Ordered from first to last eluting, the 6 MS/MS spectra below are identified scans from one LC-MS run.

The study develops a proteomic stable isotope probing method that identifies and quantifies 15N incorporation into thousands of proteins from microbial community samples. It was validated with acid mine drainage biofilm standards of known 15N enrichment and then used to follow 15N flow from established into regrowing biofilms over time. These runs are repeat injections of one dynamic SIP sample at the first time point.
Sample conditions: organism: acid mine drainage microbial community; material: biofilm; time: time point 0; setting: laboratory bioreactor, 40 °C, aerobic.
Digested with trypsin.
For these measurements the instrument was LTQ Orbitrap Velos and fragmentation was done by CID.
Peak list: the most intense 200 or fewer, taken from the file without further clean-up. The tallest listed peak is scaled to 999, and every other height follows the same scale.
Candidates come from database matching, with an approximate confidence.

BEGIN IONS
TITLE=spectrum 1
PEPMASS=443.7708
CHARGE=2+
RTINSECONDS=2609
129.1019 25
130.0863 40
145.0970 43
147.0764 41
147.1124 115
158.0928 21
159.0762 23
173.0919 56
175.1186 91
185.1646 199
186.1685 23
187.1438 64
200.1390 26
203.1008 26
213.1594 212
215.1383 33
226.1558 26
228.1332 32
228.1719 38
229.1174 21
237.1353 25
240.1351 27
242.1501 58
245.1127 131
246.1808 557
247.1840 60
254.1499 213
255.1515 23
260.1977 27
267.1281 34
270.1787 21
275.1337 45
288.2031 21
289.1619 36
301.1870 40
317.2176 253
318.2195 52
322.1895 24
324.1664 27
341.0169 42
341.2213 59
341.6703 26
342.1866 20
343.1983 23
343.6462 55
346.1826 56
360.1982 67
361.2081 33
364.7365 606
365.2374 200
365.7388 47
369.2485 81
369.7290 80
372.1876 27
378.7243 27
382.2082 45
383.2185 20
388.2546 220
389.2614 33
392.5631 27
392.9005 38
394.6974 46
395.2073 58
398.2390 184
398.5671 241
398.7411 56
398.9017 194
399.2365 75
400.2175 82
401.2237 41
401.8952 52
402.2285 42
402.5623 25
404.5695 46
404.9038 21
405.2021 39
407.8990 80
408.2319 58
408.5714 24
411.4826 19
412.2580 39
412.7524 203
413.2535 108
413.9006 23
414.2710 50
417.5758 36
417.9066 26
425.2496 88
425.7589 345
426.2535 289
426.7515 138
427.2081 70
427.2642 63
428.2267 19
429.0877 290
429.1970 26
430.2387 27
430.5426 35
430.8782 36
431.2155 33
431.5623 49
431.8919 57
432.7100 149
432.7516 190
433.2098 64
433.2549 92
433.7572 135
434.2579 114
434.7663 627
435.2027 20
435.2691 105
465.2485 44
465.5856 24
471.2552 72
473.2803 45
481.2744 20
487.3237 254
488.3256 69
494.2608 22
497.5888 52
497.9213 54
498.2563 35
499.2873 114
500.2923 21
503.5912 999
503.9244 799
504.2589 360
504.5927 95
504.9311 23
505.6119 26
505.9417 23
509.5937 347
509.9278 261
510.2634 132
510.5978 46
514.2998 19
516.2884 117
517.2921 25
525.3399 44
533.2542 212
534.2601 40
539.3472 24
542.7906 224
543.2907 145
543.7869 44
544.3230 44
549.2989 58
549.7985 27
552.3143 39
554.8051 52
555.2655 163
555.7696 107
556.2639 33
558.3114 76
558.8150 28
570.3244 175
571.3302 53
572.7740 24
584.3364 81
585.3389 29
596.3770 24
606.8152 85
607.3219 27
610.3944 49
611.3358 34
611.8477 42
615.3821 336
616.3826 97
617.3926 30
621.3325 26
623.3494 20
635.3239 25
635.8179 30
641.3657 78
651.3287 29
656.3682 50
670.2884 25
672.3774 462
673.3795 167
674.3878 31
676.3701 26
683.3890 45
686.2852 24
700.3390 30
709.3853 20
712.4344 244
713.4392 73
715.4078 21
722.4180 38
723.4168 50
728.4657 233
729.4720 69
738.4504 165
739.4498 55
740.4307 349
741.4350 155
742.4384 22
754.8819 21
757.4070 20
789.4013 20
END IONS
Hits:
  GTLQVAAVK, secure, 99%
Formula: C39H71N11O12; Monoisotopic mass: 885.5284 Da; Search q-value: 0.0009; Neutral mass: 885.527 Da
Annotated peaks: y(1) (147.1124); y(2) (246.1808); y(3) (317.2176); y(4) (388.2546); y(5) (487.3237); y(6) (615.3821); y(7) (728.4657); y(7)++ (364.7365); b(2) (159.0762); b(4) (400.2175); b(5) (499.2873); b(6) (570.3244); b(7) (641.3657); b(8) (740.4307); y(1)-H2O (129.1019); y(1)-NH3 (130.0863); y(2)-H2O (228.1719); b(3)-H2O (254.1499); b(4)-H2O (382.2082); b(5)-H2O (481.2744); b(6)-H2O (552.3143); b(7)-H2O (623.3494); b(8)-H2O (722.4180); a(8) (712.4344); parent-H2O++ (434.7663); internal VAA (242.1501); internal TLQ (343.1983); internal LQVA (412.2580); y(2) isotope (247.1840); b(3)-H2O isotope (255.1515); y(3) isotope (318.2195); y(7)++ isotope (365.2374); y(7)++ 2nd isotope (365.7388); y(4) isotope (389.2614); b(4) isotope (401.2237); parent-H2O++ isotope (435.2691); y(5) isotope (488.3256); b(5) isotope (500.2923); b(6) isotope (571.3302); y(6) isotope (616.3826); a(8) isotope (713.4392); y(7) isotope (729.4720); b(8) isotope (741.4350); b(8) 2nd isotope (742.4384)

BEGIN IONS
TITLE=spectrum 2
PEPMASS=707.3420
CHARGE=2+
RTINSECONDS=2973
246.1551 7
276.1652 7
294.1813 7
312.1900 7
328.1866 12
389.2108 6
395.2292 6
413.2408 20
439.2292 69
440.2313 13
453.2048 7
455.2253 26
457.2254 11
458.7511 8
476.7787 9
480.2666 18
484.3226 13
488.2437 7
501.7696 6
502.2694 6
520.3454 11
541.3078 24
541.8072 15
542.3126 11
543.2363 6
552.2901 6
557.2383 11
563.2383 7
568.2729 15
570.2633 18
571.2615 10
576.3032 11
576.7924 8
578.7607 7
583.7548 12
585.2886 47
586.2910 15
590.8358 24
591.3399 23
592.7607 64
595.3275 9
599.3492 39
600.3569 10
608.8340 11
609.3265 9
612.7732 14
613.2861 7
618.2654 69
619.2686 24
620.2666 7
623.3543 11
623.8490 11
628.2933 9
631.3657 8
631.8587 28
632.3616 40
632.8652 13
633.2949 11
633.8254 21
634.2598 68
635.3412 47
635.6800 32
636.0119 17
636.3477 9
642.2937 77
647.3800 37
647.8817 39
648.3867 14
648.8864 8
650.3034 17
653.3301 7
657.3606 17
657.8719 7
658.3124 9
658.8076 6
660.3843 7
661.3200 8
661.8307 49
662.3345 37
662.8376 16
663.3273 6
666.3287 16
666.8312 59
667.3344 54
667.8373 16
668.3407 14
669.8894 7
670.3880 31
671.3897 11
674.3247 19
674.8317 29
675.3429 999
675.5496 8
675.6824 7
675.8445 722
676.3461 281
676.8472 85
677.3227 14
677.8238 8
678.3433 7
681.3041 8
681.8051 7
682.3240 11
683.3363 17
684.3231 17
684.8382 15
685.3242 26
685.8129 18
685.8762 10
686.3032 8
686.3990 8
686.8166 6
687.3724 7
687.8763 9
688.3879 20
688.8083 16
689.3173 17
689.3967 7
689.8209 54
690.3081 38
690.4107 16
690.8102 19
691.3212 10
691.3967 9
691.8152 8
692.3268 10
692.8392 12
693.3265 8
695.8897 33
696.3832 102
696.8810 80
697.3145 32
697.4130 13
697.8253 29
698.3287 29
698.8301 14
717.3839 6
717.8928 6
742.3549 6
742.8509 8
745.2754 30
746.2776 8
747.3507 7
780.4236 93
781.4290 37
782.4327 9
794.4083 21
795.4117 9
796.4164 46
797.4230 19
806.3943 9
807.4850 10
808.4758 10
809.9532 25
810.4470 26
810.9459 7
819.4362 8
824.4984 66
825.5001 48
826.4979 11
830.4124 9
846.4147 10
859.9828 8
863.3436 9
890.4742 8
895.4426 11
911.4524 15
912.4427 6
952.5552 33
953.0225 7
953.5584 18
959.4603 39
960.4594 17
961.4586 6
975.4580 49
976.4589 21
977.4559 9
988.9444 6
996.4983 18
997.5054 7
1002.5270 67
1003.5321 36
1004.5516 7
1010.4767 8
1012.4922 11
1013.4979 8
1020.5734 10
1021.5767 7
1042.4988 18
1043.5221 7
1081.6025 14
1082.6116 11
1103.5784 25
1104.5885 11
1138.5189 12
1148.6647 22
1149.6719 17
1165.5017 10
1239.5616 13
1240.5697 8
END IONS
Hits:
  M(ox)NRTDIVEYTR, probable, 90%
Formula: C58H96N18O21S; Monoisotopic mass: 1412.6718 Da; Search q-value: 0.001; Neutral mass: 1412.669 Da
Annotated peaks: y(2) (276.1652); y(3) (439.2292); y(4) (568.2729); y(6) (780.4236); y(7) (895.4426); y(8) (996.4983); y(10)++ (633.8254); b(5) (634.2598); b(6) (747.3507); b(7) (846.4147); b(8) (975.4580); b(9) (1138.5189); b(10) (1239.5616); b(5)-CH4SO (570.2633); b(8)-CH4SO (911.4524); parent-CH4SO++ (675.3429); y(3) isotope (440.2313); b(5)-CH4SO isotope (571.2615); parent-CH4SO++ isotope (675.8445); parent-CH4SO++ 2nd isotope (676.3461); parent-CH4SO++ 3rd isotope (676.8472); y(6) isotope (781.4290); y(6) 2nd isotope (782.4327); b(8) isotope (976.4589); b(8) 2nd isotope (977.4559); y(8) isotope (997.5054); b(10) isotope (1240.5697)

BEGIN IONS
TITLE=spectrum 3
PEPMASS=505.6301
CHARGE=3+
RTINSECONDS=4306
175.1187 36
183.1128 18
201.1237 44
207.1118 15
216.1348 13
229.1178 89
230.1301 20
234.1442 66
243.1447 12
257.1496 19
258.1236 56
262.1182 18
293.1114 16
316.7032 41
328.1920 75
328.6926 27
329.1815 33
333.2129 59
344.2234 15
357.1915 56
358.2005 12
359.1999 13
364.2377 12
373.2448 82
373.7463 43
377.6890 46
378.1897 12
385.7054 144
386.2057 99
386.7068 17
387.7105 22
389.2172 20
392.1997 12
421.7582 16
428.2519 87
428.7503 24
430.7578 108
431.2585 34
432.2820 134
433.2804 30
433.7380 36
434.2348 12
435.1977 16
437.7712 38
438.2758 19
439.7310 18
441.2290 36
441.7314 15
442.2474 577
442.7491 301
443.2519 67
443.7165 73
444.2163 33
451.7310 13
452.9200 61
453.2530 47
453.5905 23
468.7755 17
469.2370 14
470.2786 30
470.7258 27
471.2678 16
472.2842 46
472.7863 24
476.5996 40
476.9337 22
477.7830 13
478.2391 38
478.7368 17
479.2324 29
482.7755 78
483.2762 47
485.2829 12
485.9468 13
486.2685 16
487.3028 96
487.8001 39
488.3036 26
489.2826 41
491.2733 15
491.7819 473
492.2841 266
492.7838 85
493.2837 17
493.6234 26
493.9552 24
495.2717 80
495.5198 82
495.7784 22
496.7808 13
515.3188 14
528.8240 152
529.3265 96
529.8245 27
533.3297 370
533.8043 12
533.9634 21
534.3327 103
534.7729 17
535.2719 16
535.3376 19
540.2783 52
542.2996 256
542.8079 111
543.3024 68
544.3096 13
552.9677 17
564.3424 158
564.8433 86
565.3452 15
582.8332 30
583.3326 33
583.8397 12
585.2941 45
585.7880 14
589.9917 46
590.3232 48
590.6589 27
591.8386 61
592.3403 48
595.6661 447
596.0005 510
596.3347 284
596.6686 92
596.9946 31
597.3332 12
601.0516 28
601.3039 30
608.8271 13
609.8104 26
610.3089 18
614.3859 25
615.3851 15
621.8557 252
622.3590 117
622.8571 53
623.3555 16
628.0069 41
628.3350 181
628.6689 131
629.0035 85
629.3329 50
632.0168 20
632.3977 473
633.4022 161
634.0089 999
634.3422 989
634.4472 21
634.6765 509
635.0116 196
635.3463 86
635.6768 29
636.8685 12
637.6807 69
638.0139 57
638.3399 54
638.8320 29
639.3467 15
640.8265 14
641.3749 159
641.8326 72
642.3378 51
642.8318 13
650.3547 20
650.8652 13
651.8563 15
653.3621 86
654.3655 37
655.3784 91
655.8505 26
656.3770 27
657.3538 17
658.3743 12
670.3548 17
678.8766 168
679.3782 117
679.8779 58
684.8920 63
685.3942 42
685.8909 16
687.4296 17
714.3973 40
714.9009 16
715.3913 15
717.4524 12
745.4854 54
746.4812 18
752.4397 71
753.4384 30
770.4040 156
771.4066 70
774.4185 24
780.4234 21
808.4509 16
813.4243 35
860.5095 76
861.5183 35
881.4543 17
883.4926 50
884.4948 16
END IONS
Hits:
  NKEAVIDIVTVVSK, secure, 99%
Formula: C67H119N17O22; Monoisotopic mass: 1513.8716 Da; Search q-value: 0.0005; Neutral mass: 1513.868 Da
Annotated peaks: y(2) (234.1442); y(3) (333.2129); y(4) (432.2820); y(5) (533.3297); y(6) (632.3977); y(6)++ (316.7032); y(7) (745.4854); y(7)++ (373.2448); y(8) (860.5095); y(8)++ (430.7578); y(9)++ (487.3028); y(12)++ (636.8685); b(2) (243.1447); b(5) (542.2996); b(6) (655.3784); b(6)++ (328.1920); b(7) (770.4040); b(7)++ (385.7054); b(8) (883.4926); b(8)++ (442.2474); b(9)++ (491.7819); b(11)++ (591.8386); b(12)++ (641.3749); b(13)++ (684.8920); y(2)-H2O (216.1348); y(5)-H2O (515.3188); y(6)-H2O (614.3859); y(7)-H2O++ (364.2377); b(8)-NH3++ (433.7380); b(9)-H2O++ (482.7755); b(11)-H2O++ (582.8332); b(11)-NH3++ (583.3326); internal VT-H2O (183.1128); internal VT (201.1237); internal ID (229.1178); internal KEA (329.1815); internal KEAV (428.2519); b(6)++ isotope (328.6926); y(7)++ isotope (373.7463); b(7)++ isotope (386.2057); b(7)++ 2nd isotope (386.7068); y(8)++ isotope (431.2585); b(8)++ isotope (442.7491); b(8)++ 2nd isotope (443.2519); b(9)-H2O++ isotope (483.2762); y(9)++ isotope (487.8001); y(9)++ 2nd isotope (488.3036); b(9)++ isotope (492.2841); b(9)++ 2nd isotope (492.7838); b(9)++ 3rd isotope (493.2837); y(5) isotope (534.3327); y(5) 2nd isotope (535.3376); b(5) isotope (543.3024); b(5) 2nd isotope (544.3096); b(11)-NH3++ isotope (583.8397); b(11)++ isotope (592.3403); y(6)-H2O isotope (615.3851); y(6) isotope (633.4022); b(6) isotope (656.3770); b(13)++ isotope (685.3942); b(13)++ 2nd isotope (685.8909); b(7) isotope (771.4066); y(8) isotope (861.5183); b(8) isotope (884.4948)

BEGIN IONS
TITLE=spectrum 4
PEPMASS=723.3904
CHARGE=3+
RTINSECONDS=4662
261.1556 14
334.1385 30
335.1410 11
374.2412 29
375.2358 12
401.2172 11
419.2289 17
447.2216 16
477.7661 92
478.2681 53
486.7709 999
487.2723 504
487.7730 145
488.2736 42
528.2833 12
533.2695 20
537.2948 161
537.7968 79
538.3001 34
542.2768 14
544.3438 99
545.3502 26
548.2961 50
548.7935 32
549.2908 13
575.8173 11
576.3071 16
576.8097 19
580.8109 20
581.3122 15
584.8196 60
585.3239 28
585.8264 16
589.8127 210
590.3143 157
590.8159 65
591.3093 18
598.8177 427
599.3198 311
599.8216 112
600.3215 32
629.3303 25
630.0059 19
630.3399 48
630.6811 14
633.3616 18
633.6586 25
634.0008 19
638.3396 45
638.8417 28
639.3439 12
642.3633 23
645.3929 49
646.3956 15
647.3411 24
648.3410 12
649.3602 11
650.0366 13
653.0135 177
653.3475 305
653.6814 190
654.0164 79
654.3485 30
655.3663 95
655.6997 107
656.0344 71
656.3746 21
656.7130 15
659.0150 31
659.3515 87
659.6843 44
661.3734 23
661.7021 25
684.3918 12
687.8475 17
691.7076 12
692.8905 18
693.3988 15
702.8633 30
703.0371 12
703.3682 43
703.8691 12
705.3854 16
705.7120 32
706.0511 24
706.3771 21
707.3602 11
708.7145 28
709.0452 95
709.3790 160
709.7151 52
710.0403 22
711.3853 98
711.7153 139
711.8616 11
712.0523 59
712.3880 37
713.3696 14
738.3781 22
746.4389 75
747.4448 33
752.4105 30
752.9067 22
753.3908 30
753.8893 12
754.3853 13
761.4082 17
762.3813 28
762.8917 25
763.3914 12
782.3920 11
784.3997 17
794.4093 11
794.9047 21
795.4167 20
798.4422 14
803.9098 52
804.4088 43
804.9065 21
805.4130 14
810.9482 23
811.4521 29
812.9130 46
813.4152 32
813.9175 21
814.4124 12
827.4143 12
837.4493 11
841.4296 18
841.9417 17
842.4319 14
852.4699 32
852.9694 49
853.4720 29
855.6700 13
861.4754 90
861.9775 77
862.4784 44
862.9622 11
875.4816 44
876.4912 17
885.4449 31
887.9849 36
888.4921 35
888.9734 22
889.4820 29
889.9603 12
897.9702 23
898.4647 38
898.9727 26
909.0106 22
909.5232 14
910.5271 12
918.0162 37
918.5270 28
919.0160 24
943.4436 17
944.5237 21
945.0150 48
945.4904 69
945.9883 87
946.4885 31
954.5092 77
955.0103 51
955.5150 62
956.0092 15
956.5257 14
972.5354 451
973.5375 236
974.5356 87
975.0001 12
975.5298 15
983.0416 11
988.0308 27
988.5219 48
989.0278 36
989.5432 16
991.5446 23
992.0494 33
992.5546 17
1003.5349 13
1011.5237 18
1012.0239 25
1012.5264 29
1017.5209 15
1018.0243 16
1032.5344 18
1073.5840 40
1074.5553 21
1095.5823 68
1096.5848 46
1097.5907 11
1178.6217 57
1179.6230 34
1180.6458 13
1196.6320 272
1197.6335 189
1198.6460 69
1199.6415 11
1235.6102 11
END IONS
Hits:
  ADFITVHTPLTPETTGLINK, secure, 99%
Formula: C98H158N24O31; Monoisotopic mass: 2167.1525 Da; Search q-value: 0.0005; Neutral mass: 2167.149 Da
Annotated peaks: y(2) (261.1556); y(3) (374.2412); y(5) (544.3438); y(6) (645.3929); y(7) (746.4389); y(8) (875.4816); y(9) (972.5354); y(9)++ (486.7709); y(10) (1073.5840); y(10)++ (537.2948); y(12)++ (642.3633); y(13)++ (692.8905); y(14)++ (761.4082); y(15)++ (810.9482); y(16)++ (861.4754); y(17)++ (918.0162); y(18)++ (991.5446); y(18)+++ (661.3734); b(3) (334.1385); b(4) (447.2216); b(6) (647.3411); b(7) (784.3997); b(8) (885.4449); b(10) (1095.5823); b(10)++ (548.2961); b(11) (1196.6320); b(11)++ (598.8177); b(13)++ (711.8616); b(14)++ (762.3813); b(15)++ (812.9130); b(16)++ (841.4296); b(17)++ (897.9702); b(18)++ (954.5092); b(19)++ (1011.5237); y(9)-H2O++ (477.7661); y(10)-H2O++ (528.2833); y(12)-H2O++ (633.3616); y(14)-H2O++ (752.4105); y(16)-H2O++ (852.4699); y(16)-NH3++ (852.9694); y(17)-H2O++ (909.0106); y(18)-NH3++ (983.0416); b(6)-H2O (629.3303); b(11)-H2O (1178.6217); b(11)-H2O++ (589.8127); b(12)-H2O++ (638.3396); b(13)-H2O++ (702.8633); b(14)-H2O++ (753.3908); b(15)-H2O++ (803.9098); a(4) (419.2289); b(3) isotope (335.1410); y(9)-H2O++ isotope (478.2681); y(9)++ isotope (487.2723); y(9)++ 2nd isotope (487.7730); y(9)++ 3rd isotope (488.2736); y(10)++ isotope (537.7968); y(10)++ 2nd isotope (538.3001); y(5) isotope (545.3502); b(10)++ isotope (548.7935); b(10)++ 2nd isotope (549.2908); b(11)-H2O++ isotope (590.3143); b(11)-H2O++ 2nd isotope (590.8159); b(11)++ isotope (599.3198); b(11)++ 2nd isotope (599.8216); b(11)++ 3rd isotope (600.3215); b(12)-H2O++ isotope (638.8417); b(12)-H2O++ 2nd isotope (639.3439); y(6) isotope (646.3956); b(6) isotope (648.3410); y(18)+++ isotope (661.7021); b(13)-H2O++ isotope (703.3682); b(13)-H2O++ 2nd isotope (703.8691); y(7) isotope (747.4448); y(14)-H2O++ isotope (752.9067); b(14)-H2O++ isotope (753.8893); b(14)-H2O++ 2nd isotope (754.3853); b(15)-H2O++ isotope (804.4088); b(15)-H2O++ 2nd isotope (804.9065); b(15)-H2O++ 3rd isotope (805.4130); y(15)++ isotope (811.4521); b(15)++ isotope (813.4152); b(15)++ 2nd isotope (813.9175); b(15)++ 3rd isotope (814.4124); y(16)-NH3++ isotope (853.4720); y(16)++ isotope (861.9775); y(16)++ 2nd isotope (862.4784); y(8) isotope (876.4912); b(17)++ isotope (898.4647); b(17)++ 2nd isotope (898.9727); b(18)++ isotope (955.0103); b(18)++ 2nd isotope (955.5150); b(18)++ 3rd isotope (956.0092); y(9) isotope (973.5375); y(9) 2nd isotope (974.5356); y(18)++ isotope (992.0494); y(18)++ 2nd isotope (992.5546); b(19)++ isotope (1012.0239); b(19)++ 2nd isotope (1012.5264); b(10) isotope (1096.5848); b(10) 2nd isotope (1097.5907); b(11)-H2O isotope (1179.6230); b(11) isotope (1197.6335); b(11) 2nd isotope (1198.6460); b(11) 3rd isotope (1199.6415)

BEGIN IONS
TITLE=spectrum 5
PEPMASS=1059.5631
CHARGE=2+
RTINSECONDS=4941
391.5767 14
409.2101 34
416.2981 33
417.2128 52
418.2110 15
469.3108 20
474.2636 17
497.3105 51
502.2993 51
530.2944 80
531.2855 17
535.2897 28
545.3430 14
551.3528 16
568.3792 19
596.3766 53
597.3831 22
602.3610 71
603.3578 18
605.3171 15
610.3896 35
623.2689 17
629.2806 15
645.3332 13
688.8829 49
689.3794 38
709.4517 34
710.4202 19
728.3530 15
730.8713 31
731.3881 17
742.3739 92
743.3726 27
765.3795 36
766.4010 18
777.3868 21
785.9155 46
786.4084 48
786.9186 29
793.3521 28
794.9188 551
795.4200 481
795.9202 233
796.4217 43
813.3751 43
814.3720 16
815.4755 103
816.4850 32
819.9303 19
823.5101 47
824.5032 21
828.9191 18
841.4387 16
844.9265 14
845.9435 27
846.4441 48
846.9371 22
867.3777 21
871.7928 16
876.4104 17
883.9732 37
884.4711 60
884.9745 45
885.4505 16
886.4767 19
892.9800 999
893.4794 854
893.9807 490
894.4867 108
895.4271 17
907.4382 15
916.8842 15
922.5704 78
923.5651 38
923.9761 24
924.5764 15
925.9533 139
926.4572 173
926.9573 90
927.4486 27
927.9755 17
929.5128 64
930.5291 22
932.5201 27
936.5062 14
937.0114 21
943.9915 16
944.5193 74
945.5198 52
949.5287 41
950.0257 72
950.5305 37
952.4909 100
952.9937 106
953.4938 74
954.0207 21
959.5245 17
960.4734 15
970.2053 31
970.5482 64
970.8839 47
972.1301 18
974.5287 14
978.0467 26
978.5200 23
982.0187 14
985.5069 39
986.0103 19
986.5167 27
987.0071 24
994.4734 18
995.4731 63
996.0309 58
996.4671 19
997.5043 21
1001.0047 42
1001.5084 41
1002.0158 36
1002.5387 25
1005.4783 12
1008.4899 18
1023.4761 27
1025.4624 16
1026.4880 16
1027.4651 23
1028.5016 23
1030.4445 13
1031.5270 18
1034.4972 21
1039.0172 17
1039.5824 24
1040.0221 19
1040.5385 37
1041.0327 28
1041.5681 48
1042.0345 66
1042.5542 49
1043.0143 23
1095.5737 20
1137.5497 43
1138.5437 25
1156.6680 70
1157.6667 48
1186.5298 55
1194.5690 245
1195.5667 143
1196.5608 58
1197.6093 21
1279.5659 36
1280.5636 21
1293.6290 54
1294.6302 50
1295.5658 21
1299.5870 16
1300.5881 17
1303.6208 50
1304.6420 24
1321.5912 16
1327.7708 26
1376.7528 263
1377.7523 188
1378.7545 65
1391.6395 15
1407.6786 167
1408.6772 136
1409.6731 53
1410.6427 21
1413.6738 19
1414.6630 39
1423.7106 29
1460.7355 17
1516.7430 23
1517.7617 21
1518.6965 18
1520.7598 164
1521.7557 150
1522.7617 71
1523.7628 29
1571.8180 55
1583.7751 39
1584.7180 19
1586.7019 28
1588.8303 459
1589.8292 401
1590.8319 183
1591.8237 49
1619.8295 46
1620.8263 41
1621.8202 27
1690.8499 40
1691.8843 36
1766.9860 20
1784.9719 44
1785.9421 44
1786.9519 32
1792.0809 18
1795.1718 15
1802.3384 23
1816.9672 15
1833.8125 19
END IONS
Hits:
  YGIPVPDGYVIENVGELRK, secure, 99%
Formula: C97H152N24O29; Monoisotopic mass: 2117.1157 Da; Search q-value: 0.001; Neutral mass: 2117.112 Da
Annotated peaks: y(3) (416.2981); y(4) (545.3430); y(5) (602.3610); y(7) (815.4755); y(8) (944.5193); y(10) (1156.6680); y(12) (1376.7528); y(12)++ (688.8829); y(14) (1588.8303); y(14)++ (794.9188); y(16) (1784.9719); y(16)++ (892.9800); y(17)++ (949.5287); y(18)++ (978.0467); b(5) (530.2944); b(7) (742.3739); b(14) (1516.7430); y(9)-H2O (1039.5824); y(14)-NH3 (1571.8180); y(14)-H2O++ (785.9155); y(16)-H2O++ (883.9732); y(16)-NH3++ (884.4711); a(5) (502.2993); internal PVPD (409.2101); y(12)++ isotope (689.3794); b(7) isotope (743.3726); y(14)++ isotope (795.4200); y(14)++ 2nd isotope (795.9202); y(14)++ 3rd isotope (796.4217); y(7) isotope (816.4850); y(16)-NH3++ isotope (884.9745); y(16)++ isotope (893.4794); y(16)++ 2nd isotope (893.9807); y(16)++ 3rd isotope (894.4867); y(8) isotope (945.5198); y(17)++ isotope (950.0257); y(17)++ 2nd isotope (950.5305); y(10) isotope (1157.6667); y(12) isotope (1377.7523); y(12) 2nd isotope (1378.7545); y(14) isotope (1589.8292); y(14) 2nd isotope (1590.8319); y(14) 3rd isotope (1591.8237)

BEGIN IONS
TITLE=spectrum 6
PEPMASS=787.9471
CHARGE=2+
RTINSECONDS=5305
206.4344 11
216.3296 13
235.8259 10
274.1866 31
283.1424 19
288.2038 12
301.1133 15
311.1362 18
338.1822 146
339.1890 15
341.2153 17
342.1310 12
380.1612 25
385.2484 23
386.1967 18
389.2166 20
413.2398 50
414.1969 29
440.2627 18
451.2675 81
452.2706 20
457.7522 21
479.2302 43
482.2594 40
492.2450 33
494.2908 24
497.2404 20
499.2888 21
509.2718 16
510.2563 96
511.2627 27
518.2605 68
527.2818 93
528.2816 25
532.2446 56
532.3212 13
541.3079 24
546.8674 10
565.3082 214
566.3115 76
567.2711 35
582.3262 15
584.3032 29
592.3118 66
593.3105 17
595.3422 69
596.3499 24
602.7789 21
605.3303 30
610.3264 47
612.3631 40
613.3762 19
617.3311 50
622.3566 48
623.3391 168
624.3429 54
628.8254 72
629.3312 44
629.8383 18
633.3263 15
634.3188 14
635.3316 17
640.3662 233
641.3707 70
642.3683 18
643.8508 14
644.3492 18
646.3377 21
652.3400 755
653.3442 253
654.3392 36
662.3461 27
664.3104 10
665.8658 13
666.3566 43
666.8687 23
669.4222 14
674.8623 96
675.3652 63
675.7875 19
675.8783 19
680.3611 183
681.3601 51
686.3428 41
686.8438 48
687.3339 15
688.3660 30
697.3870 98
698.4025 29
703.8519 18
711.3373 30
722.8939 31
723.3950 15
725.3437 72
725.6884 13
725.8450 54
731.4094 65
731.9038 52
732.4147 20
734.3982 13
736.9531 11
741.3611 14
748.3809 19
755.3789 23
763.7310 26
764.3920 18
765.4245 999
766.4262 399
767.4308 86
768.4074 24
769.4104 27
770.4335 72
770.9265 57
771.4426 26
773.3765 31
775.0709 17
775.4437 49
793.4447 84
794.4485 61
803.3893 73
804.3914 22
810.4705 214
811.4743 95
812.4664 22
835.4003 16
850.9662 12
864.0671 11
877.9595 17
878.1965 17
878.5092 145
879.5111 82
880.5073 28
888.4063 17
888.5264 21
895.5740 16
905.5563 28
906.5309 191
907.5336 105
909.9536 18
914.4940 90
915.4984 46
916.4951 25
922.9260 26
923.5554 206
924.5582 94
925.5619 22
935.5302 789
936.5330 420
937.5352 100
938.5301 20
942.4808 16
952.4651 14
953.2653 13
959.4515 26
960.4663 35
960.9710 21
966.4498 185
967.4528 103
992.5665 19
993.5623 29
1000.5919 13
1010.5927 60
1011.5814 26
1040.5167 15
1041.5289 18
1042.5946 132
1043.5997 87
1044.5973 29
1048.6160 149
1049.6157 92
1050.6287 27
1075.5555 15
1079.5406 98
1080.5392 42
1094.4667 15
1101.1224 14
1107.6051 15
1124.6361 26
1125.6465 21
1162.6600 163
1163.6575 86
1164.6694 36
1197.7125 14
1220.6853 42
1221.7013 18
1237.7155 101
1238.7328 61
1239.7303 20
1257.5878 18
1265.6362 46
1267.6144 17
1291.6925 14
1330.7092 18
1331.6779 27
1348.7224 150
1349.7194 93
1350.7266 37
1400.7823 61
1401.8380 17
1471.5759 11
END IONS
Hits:
  ILGENLGIISNIYR, secure, 99%
Formula: C71H119N19O21; Monoisotopic mass: 1573.8828 Da; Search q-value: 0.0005; Neutral mass: 1573.880 Da
Annotated peaks: y(2) (338.1822); y(3) (451.2675); y(4) (565.3082); y(5) (652.3400); y(6) (765.4245); y(7) (878.5092); y(8) (935.5302); y(9) (1048.6160); y(10) (1162.6600); y(11) (1291.6925); y(12) (1348.7224); y(12)++ (674.8623); y(13)++ (731.4094); b(4) (413.2398); b(5) (527.2818); b(6) (640.3662); b(7) (697.3870); b(8) (810.4705); b(9) (923.5554); b(10) (1010.5927); b(11) (1124.6361); b(12) (1237.7155); b(13) (1400.7823); y(12)-H2O (1330.7092); y(12)-H2O++ (665.8658); y(12)-NH3++ (666.3566); y(13)-NH3++ (722.8939); b(5)-H2O (509.2718); b(5)-NH3 (510.2563); b(6)-H2O (622.3566); b(6)-NH3 (623.3391); b(7)-NH3 (680.3611); b(8)-NH3 (793.4447); b(9)-NH3 (906.5309); b(10)-NH3 (993.5623); b(11)-NH3 (1107.6051); b(12)-NH3 (1220.6853); a(5) (499.2888); internal GEN (301.1133); internal LGEN (414.1969); y(2) isotope (339.1890); y(3) isotope (452.2706); b(5)-NH3 isotope (511.2627); b(5) isotope (528.2816); y(4) isotope (566.3115); b(6)-NH3 isotope (624.3429); b(6) isotope (641.3707); b(6) 2nd isotope (642.3683); y(5) isotope (653.3442); y(12)++ isotope (675.3652); b(7)-NH3 isotope (681.3601); y(13)-NH3++ isotope (723.3950); y(6) isotope (766.4262); y(6) 2nd isotope (767.4308); b(8)-NH3 isotope (794.4485); b(8) isotope (811.4743); y(7) isotope (879.5111); y(7) 2nd isotope (880.5073); b(9)-NH3 isotope (907.5336); b(9) isotope (924.5582); b(9) 2nd isotope (925.5619); y(8) isotope (936.5330); y(8) 2nd isotope (937.5352); y(8) 3rd isotope (938.5301); y(9) isotope (1049.6157); b(11) isotope (1125.6465); y(10) isotope (1163.6575); y(10) 2nd isotope (1164.6694); y(12) isotope (1349.7194); y(12) 2nd isotope (1350.7266)